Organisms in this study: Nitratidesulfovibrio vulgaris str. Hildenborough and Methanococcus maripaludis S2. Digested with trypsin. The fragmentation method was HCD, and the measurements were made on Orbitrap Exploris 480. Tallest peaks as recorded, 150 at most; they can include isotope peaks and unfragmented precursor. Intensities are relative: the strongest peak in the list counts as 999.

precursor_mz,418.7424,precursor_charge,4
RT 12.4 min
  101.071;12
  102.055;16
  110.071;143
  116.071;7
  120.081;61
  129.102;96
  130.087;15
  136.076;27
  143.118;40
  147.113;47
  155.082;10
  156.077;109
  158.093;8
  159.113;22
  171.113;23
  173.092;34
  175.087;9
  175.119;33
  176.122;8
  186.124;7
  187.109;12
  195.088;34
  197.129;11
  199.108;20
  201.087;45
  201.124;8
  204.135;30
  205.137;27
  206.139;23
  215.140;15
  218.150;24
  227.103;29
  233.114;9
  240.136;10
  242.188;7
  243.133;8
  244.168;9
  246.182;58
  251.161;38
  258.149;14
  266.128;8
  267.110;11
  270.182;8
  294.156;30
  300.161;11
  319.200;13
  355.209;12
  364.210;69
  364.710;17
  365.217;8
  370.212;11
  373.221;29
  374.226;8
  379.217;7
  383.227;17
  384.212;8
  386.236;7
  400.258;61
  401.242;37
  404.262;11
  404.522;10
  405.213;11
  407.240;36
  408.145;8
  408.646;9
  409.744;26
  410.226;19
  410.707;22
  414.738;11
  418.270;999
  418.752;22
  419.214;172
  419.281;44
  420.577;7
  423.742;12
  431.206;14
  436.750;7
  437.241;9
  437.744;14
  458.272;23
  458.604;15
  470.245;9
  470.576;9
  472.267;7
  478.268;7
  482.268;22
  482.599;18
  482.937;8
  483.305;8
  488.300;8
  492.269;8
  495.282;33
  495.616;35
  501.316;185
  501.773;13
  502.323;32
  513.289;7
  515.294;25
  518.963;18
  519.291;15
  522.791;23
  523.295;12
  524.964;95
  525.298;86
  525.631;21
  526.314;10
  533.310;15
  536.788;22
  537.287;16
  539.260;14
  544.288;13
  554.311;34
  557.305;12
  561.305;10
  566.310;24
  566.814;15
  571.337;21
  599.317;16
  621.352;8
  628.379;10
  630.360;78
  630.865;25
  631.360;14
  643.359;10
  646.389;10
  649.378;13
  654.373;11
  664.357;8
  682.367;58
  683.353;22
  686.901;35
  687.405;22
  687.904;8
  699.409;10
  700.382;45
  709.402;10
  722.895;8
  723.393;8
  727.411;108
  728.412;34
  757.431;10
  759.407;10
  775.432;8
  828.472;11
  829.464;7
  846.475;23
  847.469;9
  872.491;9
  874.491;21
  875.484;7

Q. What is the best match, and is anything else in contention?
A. VAEIKEKFPEPTRK
Confidence: 0.99

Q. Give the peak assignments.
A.
immonium E	102.055
immonium F	120.081
y1-H2O	129.102
y1-NH3	130.087
a2	143.118
y1	147.113
b2	171.113
y4++	251.161
int(PTR)	355.209
y6++	364.210
y6++ isotope	364.710
int(KFP)	373.221
int(KFP) isotope	374.226
y3	404.262
int(EKF)	405.213
y10+++	420.577
y7++	437.744
y11+++	458.272
y11+++ isotope	458.604
y4-H2O	483.305
y4	501.316
y4 isotope	502.323
b9-NH3++	513.289
y13+++	524.964
y13+++ isotope	525.298
y13+++ 2nd isotope	525.631
int(KEKF)	533.310
y9-H2O++	557.305
y9++	566.310
y9++ isotope	566.814
y10-H2O++	621.352
y5	630.360
y5 isotope	631.360
y11++	686.901
y11++ isotope	687.405
y11++ 2nd isotope	687.904
y6-H2O	709.402
y6	727.411
y6 isotope	728.412

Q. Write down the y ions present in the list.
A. y1, y3, y4, y5, y6, y7, y9, y10, y11 and y13.

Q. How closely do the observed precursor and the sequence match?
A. Compared with the calculated m/z (418.7412), the error amounts to +2.9 ppm.

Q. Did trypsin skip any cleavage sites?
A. The count is 3, after K5, K7 and R13.

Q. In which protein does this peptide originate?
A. RNA 2'-O-methyl modification protein (NOP5/NOP56) (MMP0596, Q6LZM8, Methanococcus maripaludis), residues 359 to 372.